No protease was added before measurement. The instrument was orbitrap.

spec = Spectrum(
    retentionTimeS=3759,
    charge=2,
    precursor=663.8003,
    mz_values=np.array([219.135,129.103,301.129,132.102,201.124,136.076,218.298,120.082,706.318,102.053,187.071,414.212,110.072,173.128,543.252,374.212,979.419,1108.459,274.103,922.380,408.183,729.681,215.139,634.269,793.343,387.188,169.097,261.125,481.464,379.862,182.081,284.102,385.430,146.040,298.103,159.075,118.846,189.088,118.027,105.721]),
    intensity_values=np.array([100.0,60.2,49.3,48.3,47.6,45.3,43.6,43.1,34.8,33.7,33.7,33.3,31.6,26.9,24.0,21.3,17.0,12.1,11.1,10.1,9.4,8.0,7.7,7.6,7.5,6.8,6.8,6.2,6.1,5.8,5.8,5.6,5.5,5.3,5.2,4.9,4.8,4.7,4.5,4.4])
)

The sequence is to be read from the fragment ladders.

The precursor, m/z 663.8003 with charge state 2+, has neutral mass 1325.586 Da.

Stepping through the b ions from the N-terminus, beginning from a proton (1.007):
b2 301.129: +300.122 = a gap that fits H + Y, or N + W (order open)
b3 414.212: +113.083 = L/I
b4 543.252: +129.040 = E
b5 706.318: +163.066 = Y
b6 793.343: +87.025 = S
b7 922.380: +129.037 = E
b8 979.419: +57.039 = G
b9 1108.459: +129.040 = E
Subtracting water and the last b ion from MH+: 200.12 = a gap that fits L/I + S, or T + V (order open)

What the steps support is [300.122]LEYSEGE[200.12]; they leave the rest open. Mass does not tell L from I, so L stands for either.

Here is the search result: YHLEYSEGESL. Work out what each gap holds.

YH accounts for the 300.122 gap (calc. 300.122).
SL accounts for the 200.12 gap (calc. 200.116).
Total: 1325.578 Da calculated, 1325.586 Da from the precursor.

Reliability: secure, 99%
Assignments: 110.07 -> immonium H; 132.10 -> y1+; 136.08 -> immonium Y; 159.08 -> int. EG-CO; 187.07 -> int. EG; 201.12 -> y2-H2O+; 219.14 -> y2+; 274.10 -> int. SEG; 301.13 -> b2+; 387.19 -> y4-H2O+; 414.21 -> b3+; 543.25 -> b4+; 706.32 -> b5+; 793.34 -> b6+; 922.38 -> b7+; 979.42 -> b8+; 1108.46 -> b9+